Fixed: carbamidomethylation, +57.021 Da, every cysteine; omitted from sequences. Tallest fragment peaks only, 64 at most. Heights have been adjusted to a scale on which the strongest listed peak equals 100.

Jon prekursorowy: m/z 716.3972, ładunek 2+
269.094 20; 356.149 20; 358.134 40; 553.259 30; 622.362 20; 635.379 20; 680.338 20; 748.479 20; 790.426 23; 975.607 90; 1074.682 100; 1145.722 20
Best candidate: DGNAVLNLLFSLR
Probability: 0.90
Calculated monoisotopic mass: 1430.7882 Da
Cleavages seen: 5 of 12
Organism: Mus musculus
Precursor neutral mass: 1430.780 Da
Peak identities: {"b3-H2O": 269.094, "b4": 358.134, "b6-NH3": 553.259, "y5": 635.379, "y6": 748.479, "y8": 975.607, "y9": 1074.682, "y10": 1145.722}

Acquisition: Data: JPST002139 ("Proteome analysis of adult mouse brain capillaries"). Sample from Mus musculus. Sample details: time: adult. The peptides come from proteins digested with trypsin. The mass spectrometer used for acquisition was TripleTOF 5600.